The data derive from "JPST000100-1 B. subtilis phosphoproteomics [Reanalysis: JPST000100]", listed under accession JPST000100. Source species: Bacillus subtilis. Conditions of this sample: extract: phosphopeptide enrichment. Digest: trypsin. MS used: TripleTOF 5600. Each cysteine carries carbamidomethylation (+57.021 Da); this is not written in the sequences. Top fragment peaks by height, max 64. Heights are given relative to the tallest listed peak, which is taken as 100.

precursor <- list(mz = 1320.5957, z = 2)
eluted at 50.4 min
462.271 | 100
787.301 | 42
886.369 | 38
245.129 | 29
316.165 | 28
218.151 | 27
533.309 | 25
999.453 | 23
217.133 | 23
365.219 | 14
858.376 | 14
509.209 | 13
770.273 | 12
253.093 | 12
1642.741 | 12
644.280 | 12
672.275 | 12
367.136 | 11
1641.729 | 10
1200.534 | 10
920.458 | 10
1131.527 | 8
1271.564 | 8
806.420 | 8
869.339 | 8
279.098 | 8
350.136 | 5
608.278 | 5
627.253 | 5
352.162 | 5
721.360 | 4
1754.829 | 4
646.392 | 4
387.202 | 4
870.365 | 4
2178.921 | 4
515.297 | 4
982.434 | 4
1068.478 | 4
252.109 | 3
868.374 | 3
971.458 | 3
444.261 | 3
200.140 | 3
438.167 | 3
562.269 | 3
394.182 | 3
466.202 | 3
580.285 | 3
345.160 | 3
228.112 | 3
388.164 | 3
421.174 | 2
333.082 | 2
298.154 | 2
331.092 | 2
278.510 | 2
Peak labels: 218.151 y2 +AK, 365.219 y3 +F, 462.271 y4 +P, 533.309 y5 +A, 646.392 y6 +L, 806.420 y7 +C, 920.458 y8 +N, 1641.729 y15, 1754.829 y16 +I, 279.098 b2 +YD, 350.136 b3 +A, 421.174 b4 +A, 672.275 b6 +NH, 787.301 b7 +D, 886.369 b8 +V, 999.453 b9 +I, 1200.534 b11 +SN, 1271.564 b12 +A, 2178.921 b20, 200.140 y2-H2O, 444.261 y4-H2O, 770.273 b7-NH3, 869.339 b8-NH3, 982.434 b9-NH3, 1068.478 b10-H2O, 644.280 a6, 858.376 a8, 971.458 a9, 217.133 int PF-CO, 245.129 int PF, 252.109 int NH, 253.093 int HD, 316.165 int APF, 345.160 int CLA, 352.162 int HDV, 367.136 int NHD, 387.202 int APFA, 388.164 int NCL, 394.182 int AANH, 466.202 int NHDV, 1642.741 y15 iso1
Plausible peptides:
- YDAANHDVISNASCTTNCLAPFAK (prob. 0.99)
Explained intensity: 89%
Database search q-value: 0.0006
Taxon: Bacillus subtilis
Neutral mass: 2639.177 Da
Order not fixed by the main ion series: Y1-D2, N5-H6, S10-N11, S13-T16, A23-K24